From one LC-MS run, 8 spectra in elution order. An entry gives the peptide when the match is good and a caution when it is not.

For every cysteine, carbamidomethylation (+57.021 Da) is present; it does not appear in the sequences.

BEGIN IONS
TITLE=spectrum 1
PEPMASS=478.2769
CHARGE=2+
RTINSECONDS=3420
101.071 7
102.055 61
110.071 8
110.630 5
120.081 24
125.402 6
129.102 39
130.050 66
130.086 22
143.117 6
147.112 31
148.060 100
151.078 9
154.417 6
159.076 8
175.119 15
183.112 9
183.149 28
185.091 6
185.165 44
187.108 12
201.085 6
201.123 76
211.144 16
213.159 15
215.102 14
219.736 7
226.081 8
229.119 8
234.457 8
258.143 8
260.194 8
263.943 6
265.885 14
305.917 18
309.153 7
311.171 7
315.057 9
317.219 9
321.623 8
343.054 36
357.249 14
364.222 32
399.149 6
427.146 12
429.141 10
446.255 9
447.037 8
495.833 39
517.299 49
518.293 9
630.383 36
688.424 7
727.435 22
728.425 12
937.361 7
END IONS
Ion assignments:
- a2, 201.123
- y5, 517.299
- y1-H2O, 129.102
- y6, 630.383
- y7²⁺, 364.222
- y1, 147.112
- y7, 727.435
- y1-NH3, 130.086
- y3, 317.219
- y2, 260.194
- b2, 229.119
Proposed peptides: {"DLPLAQ[+0.9840]GIK": "firm"}
Monoisotopic mass: 954.5386 Da; Bonds covered: 6 of 8; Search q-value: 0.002

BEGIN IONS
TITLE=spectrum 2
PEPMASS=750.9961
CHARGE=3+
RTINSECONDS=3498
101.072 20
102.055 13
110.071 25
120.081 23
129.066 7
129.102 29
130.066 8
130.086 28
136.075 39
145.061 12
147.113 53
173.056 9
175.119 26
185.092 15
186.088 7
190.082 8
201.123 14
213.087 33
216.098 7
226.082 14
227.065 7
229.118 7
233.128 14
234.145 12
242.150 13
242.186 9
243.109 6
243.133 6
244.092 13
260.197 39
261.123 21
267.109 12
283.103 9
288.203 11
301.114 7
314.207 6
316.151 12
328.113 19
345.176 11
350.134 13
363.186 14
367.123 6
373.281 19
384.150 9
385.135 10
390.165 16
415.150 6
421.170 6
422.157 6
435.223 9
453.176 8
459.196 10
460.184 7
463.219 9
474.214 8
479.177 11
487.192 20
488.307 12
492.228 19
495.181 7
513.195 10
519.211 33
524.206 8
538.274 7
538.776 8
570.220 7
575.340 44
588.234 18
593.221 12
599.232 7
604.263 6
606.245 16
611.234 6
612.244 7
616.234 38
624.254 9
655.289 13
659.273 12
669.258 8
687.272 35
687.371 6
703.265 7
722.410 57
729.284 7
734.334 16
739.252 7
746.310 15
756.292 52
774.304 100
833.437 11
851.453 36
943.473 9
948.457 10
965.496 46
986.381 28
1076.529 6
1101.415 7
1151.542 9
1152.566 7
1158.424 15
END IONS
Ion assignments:
- b7, 774.304
- y6, 722.410
- y1, 147.113
- b7-H2O, 756.292
- y8, 965.496
- y5, 575.340
- y2, 260.197
- imm(Y), 136.075
- b5, 616.234
- y7, 851.453
- b6, 687.272
- PD internal, 213.087
- y1-H2O, 129.102
- y1-NH3, 130.086
- b9, 986.381
- imm(H), 110.071
- imm(F), 120.081
- b4, 487.192
- imm(Q), 101.072
- y3, 373.281
- PDN[+0.9840] internal, 328.113
- SP internal, 185.092
- a7, 746.310
- b11, 1158.424
- DI-CO internal, 201.123
- NE-H2O internal, 226.082
- b3, 350.134
- NE internal, 244.092
- imm(E), 102.055
- EH internal, 267.109
- a6, 659.273
- SDI internal, 316.151
- N[+0.9840]G-CO internal, 145.061
- y4, 488.307
- y7-H2O, 833.437
- EFSD internal, 479.177
- PDN[+0.9840]GQ internal, 513.195
- a4, 459.196
- PDN[+0.9840]G internal, 385.135
- y8-NH3, 948.457
- FSDI internal, 463.219
- N[+0.9840]G internal, 173.056
- y2-H2O, 242.186
- y9-H2O²⁺ M+1, 538.776
- GEHE internal, 453.176
- b6-H2O, 669.258
- b10, 1101.415
- GQ internal, 186.088
- DI internal, 229.118
- NE-CO internal, 216.098
- y9-H2O²⁺, 538.274
- N[+0.9840]GQ internal, 301.114
- y9-NH3, 1076.529
- QN internal, 243.109
Proposed peptides: {"YGEHEASPDN[+0.9840]GQNEFSDIIK": "firm"}
Monoisotopic mass: 2249.9713 Da; Bonds covered: 16 of 19; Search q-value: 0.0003

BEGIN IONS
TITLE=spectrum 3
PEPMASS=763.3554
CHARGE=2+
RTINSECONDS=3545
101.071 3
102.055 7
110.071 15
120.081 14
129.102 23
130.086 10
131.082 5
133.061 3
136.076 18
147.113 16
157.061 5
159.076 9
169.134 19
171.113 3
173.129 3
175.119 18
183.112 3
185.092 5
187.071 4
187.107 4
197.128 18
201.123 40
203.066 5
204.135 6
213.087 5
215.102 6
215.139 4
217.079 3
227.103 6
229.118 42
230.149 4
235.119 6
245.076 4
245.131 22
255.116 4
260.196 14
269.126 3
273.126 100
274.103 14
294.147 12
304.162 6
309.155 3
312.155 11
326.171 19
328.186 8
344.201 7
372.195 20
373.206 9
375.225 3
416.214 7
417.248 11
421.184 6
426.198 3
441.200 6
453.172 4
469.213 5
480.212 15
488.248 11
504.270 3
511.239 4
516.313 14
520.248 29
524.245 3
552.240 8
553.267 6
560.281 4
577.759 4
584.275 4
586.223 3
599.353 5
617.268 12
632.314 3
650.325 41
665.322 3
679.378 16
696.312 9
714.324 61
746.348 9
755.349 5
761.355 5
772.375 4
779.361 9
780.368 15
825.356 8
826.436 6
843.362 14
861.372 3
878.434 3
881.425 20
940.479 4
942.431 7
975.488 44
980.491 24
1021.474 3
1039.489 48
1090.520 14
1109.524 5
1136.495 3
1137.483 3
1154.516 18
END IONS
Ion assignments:
- b2, 273.126
- y6, 714.324
- y9, 1039.489
- y9-CH4SO, 975.488
- y6-CH4SO, 650.325
- y9²⁺, 520.248
- y1-H2O, 129.102
- a2, 245.131
- b3, 372.195
- PVE internal, 326.171
- y10, 1154.516
- y1, 147.113
- y4, 480.212
- imm(H), 110.071
- y10-CH4SO, 1090.520
- y7, 843.362
- y5, 617.268
- y2, 294.147
- VDP internal, 312.155
- y9-CH4SO²⁺, 488.248
- y1-NH3, 130.086
- y6-H2O, 696.312
- y7-H2O, 825.356
- IVD internal, 328.186
- y8, 942.431
- a3, 344.201
- imm(E), 102.055
- y4-CH4SO, 416.214
- DPVE internal, 441.200
- EPHG internal, 421.184
- b4-H2O, 469.213
- y9-H2O²⁺, 511.239
- PVEPH internal, 560.281
- b2-H2O, 255.116
- b5, 584.275
- y2-CH4SO, 230.149
- y10²⁺, 577.759
- y8-CH4SO, 878.434
- y10-H2O, 1136.495
- y9-H2O, 1021.474
- y10-NH3, 1137.483
Proposed peptides: {"[+27.9949]-MIVDPVEPHGEM[+15.9949]K": "fair"}

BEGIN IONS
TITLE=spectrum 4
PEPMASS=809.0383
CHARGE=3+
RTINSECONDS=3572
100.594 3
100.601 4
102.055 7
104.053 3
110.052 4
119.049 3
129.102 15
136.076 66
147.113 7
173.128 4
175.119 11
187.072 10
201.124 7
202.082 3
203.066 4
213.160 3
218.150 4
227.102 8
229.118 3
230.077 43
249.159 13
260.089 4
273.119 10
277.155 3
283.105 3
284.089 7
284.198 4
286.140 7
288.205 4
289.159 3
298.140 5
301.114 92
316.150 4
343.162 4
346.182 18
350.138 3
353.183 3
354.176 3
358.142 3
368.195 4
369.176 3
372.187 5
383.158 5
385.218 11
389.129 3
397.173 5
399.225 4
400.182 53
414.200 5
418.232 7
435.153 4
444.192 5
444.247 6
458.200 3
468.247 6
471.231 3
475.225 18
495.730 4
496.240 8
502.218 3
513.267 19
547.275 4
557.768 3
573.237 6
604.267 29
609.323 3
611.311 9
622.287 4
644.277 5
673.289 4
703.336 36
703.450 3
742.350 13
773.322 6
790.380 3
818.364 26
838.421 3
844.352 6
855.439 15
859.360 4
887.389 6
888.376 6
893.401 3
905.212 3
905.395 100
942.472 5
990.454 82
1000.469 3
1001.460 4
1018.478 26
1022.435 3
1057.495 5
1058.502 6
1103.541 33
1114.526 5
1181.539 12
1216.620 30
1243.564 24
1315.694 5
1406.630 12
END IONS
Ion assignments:
- y8, 905.395
- EGN internal, 301.114
- imm(Y), 136.076
- y6, 703.336
- y5, 604.267
- y7, 818.364
- y9, 1018.478
- b12, 1243.564
- y3, 346.182
- y4, 475.225
- b8, 855.439
- YI-CO internal, 249.159
- b7, 742.350
- b13, 1406.630
- y10, 1181.539
- b4, 385.218
- y1, 175.119
- GE internal, 187.072
- b6, 611.311
- PE internal, 227.102
- imm(E), 102.055
- LS internal, 201.124
- y8-NH3, 888.376
- b10 M+1, 1058.502
- y8-H2O, 887.389
- b9, 942.472
- b10, 1057.495
- b11, 1114.526
- APE internal, 298.140
- y8-H2O²⁺, 444.192
- b12²⁺, 622.287
- LS-CO internal, 173.128
- y6-H2O²⁺, 343.162
- LSD internal, 316.150
- SD internal, 203.066
- PEMLSD internal, 673.289
- SDG internal, 260.089
- b4-NH3, 368.195
- y9-NH3, 1001.460
- y4-NH3, 458.200
- SDGE internal, 389.129
- EGN-H2O internal, 283.105
- VE internal, 229.118
- y9-H2O, 1000.469
- YI internal, 277.155
- PEM internal, 358.142
- b11²⁺, 557.768
- y2, 289.159
- imm(M), 104.053
- b8-NH3, 838.421
- ANAP internal, 354.176
Proposed peptides: {"KANAPEMLSDGEYISDVEEGNR picked at isotope +1": "firm"}
Monoisotopic mass: 2423.0911 Da; Bonds covered: 17 of 21; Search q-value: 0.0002

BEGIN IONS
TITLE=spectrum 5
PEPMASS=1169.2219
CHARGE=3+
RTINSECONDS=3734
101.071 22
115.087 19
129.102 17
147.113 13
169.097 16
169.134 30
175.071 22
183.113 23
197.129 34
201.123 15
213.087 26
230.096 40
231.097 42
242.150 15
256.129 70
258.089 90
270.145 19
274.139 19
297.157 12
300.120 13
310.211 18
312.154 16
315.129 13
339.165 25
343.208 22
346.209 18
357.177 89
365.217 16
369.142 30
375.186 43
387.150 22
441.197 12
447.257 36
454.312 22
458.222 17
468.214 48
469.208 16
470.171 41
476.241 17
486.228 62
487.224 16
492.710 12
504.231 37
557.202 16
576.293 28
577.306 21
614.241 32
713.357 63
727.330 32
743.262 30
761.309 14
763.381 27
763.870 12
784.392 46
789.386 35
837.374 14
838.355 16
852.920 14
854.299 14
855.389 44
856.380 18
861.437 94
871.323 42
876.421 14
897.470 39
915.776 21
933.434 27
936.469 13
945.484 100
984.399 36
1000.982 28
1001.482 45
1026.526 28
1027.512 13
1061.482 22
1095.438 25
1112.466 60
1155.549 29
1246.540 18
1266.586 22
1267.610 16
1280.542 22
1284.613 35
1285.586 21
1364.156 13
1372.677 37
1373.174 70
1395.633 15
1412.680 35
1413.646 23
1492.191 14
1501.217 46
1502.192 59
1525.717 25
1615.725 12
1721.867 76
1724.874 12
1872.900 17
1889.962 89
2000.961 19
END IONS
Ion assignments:
- y17²⁺, 945.484
- y15²⁺, 861.437
- PC internal, 258.089
- y6²⁺, 357.177
- y17, 1889.962
- y15, 1721.867
- b3-H2O, 256.129
- y25²⁺ M+1, 1373.174
- y6, 713.357
- b5-H2O, 486.228
- y27²⁺, 1501.217
- y7, 784.392
- y18-NH3²⁺ M+1, 1001.482
- b4, 375.186
- TE internal, 231.097
- PCPD internal, 470.171
- PC-CO internal, 230.096
- y8, 897.470
- b5, 504.231
- y25²⁺, 1372.677
- y4, 447.257
- y12, 1412.680
- y11, 1284.613
- PV internal, 197.129
- PDSGEQ internal, 614.241
- PV-CO internal, 169.134
- QEE-H2O internal, 369.142
- y10, 1155.549
- y9, 1026.526
- y18-NH3²⁺, 1000.982
- y5, 576.293
- y13²⁺, 763.381
- PD internal, 213.087
- VT-H2O internal, 183.113
- b2, 175.071
- imm(Q), 101.071
- y11-H2O, 1266.586
- QEE internal, 387.150
- y18-NH3, 2000.961
- b3, 274.139
- PVL internal, 310.211
- y3, 346.209
- y17-NH3, 1872.900
- y1-H2O, 129.102
- PA internal, 169.097
- PAPV internal, 365.217
- PCPDS internal, 557.202
- VT internal, 201.123
- QL internal, 242.150
- y12-NH3, 1395.633
- b7, 761.309
- y27-H2O²⁺, 1492.191
- y15-NH3²⁺, 852.920
- GEQ internal, 315.129
- PDS internal, 300.120
- y17-H2O²⁺, 936.469
- y25-NH3²⁺, 1364.156
- y1, 147.113
- QPA internal, 297.157
- b30²⁺, 1615.725
Proposed peptides: {"SSVTEPCPDSGEQLQPAPVLQEEELAHETAQK picked at isotope +1": "firm"}
Monoisotopic mass: 3503.6362 Da; Bonds covered: 20 of 31; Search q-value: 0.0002

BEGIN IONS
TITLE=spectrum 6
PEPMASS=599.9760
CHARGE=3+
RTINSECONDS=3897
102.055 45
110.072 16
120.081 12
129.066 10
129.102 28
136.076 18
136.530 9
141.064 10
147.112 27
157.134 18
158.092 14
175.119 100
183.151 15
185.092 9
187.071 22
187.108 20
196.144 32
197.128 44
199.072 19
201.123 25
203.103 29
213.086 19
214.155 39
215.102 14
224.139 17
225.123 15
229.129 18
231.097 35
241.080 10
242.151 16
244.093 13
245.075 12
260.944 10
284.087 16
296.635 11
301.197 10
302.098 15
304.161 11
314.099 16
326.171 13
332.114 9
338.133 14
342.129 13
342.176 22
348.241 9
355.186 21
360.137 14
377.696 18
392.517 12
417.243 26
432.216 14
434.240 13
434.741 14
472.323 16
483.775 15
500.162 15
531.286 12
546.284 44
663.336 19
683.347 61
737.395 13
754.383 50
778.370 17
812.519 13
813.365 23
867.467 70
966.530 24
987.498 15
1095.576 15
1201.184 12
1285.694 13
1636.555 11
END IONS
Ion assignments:
- y1, 175.119
- y7, 867.467
- y5, 683.347
- y6, 754.383
- imm(E), 102.055
- y4, 546.284
- a2, 214.155
- TE internal, 231.097
- TE-CO internal, 203.103
- y3, 417.243
- y8, 966.530
- b7-H2O, 813.365
- y5²⁺, 342.176
- y11²⁺, 663.336
- TE-H2O internal, 213.086
- y6²⁺, 377.696
- b2-H2O, 224.139
- imm(H), 110.072
- b2, 242.151
- y8²⁺, 483.775
- b2-NH3, 225.123
- y9, 1095.576
- y1-NH3, 158.092
- y7²⁺ M+1, 434.741
- TEE internal, 360.137
- TEE-H2O internal, 342.129
- y7²⁺, 434.240
- b3-NH3, 326.171
- y2, 304.161
Proposed peptides: {"QLTEETEVLAHEIER picked at isotope +1": "firm"}
Monoisotopic mass: 1795.8952 Da; Bonds covered: 11 of 14; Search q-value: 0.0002

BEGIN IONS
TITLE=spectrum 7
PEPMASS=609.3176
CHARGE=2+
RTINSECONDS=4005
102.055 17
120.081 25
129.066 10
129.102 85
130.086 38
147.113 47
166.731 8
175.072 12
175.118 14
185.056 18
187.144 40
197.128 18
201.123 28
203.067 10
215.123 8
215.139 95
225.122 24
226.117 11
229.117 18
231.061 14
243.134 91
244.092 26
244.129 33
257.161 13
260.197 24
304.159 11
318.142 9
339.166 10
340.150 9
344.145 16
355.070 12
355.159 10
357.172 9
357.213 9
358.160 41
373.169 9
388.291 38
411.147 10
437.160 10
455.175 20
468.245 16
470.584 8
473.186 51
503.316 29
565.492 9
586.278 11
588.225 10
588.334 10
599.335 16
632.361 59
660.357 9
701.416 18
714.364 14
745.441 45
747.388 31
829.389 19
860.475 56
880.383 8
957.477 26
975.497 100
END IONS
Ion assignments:
- y8, 975.497
- a2, 215.139
- b2, 243.134
- y1-H2O, 129.102
- y5, 632.361
- y7, 860.475
- b4, 473.186
- y1, 147.113
- y6, 745.441
- b3, 358.160
- y3, 388.291
- y1-NH3, 130.086
- DK internal, 244.129
- y4, 503.316
- ID-CO internal, 201.123
- b2-H2O, 225.122
- y2, 260.197
- b4-H2O, 455.175
- ID internal, 229.117
- a1, 102.055
- IDD internal, 344.145
- DD internal, 231.061
- DD-CO internal, 203.067
- EDK-H2O internal, 355.159
- DKL internal, 357.213
- EDK internal, 373.169
- b3-H2O, 340.150
Proposed peptides: {"[+27.9949]-TIDDLEDKLK": "fair"}

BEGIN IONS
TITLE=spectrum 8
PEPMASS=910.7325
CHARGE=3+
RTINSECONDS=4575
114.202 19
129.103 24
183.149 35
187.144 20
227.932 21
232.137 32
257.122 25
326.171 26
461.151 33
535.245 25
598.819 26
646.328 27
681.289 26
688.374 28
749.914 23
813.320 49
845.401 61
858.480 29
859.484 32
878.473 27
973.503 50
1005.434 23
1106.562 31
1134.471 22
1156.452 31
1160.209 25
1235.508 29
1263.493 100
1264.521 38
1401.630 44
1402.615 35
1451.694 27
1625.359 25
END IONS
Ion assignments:
- b11, 1263.493
- y7, 813.320
- y2, 232.137
- y10, 1156.452
- a11, 1235.508
- b6, 646.328
- y5, 535.245
- b9, 1005.434
- b10, 1134.471
Proposed peptides: {"RGTSLMEDDEEPIVEDVMM[+15.9949]SSEGR picked at isotope +2": "tentative", "RGTSLMEDDEEPIVEDVM[+15.9949]MSSEGR picked at isotope +2": "speculative"}
These differ only in where the modification sits.

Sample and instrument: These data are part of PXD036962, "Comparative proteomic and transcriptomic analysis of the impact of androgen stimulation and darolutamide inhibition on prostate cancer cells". Taxon: Homo sapiens. Sample conditions: strain: VCaP; material: prostate cancer cell line. Cleaved with trypsin. Which instrument and fragmentation? Q Exactive Plus and HCD.